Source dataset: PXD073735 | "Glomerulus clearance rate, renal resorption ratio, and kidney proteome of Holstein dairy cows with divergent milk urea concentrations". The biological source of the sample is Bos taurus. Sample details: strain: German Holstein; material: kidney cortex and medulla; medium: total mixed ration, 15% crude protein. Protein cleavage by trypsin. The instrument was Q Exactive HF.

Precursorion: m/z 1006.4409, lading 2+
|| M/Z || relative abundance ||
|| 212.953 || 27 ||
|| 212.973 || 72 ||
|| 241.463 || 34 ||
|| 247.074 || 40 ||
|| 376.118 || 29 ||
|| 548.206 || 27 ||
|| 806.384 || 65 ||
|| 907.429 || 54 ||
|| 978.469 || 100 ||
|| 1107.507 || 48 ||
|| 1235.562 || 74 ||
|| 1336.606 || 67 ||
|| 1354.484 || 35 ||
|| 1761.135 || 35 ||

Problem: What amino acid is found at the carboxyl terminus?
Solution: Lysine, symbol K.

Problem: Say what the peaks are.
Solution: y7 at 806.384; y8 at 907.429; y9 at 978.469; y10 at 1107.507; y11 at 1235.562; y12 at 1336.606; b2 at 247.074; b3 at 376.118; b5 at 548.206

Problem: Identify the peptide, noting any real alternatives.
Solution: DMETAQTQEATSEDSQLK
How sure: confident, 99%